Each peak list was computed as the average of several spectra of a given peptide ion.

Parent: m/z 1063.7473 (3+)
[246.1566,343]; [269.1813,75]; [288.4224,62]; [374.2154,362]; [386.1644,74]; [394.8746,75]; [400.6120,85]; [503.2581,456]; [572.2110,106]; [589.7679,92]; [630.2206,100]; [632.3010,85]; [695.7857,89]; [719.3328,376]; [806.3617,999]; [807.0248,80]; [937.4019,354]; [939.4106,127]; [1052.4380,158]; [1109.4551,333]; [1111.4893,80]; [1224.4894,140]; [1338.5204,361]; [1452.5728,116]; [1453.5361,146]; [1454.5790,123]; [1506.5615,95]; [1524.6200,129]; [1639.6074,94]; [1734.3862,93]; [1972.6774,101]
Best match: NASNDGSEGMLGAGTGMDAN[Deamidated]GGN[Deamidated]GN[Deamidated]MSSEEQAR (probable, 85%)
Mods: deamidation on N20, deamidation on N23 and deamidation on N25
Molecular formula: C119H189N39O58S3
Share of listed intensity explained: 75%
Protein: Peptidoglycan-associated lipoprotein (pal, P0A912)
Order not fixed by the main ion series: N1-M17, A32-R33
Peak identities: y2+ = 246.1566, y3+ = 374.2154, y4+ = 503.2581, y5+ = 632.3010, y6+ = 719.3328, y7+ = 806.3617, y8+ = 937.4019, y9+ = 1052.4380, y10+ = 1109.4551, y11+ = 1224.4894, y13+ = 1338.5204, y14+ = 1453.5361, y15-H2O+ = 1506.5615, y15+ = 1524.6200, y16+ = 1639.6074

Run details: Source organism: Escherichia coli. Ions fragmented via HCD.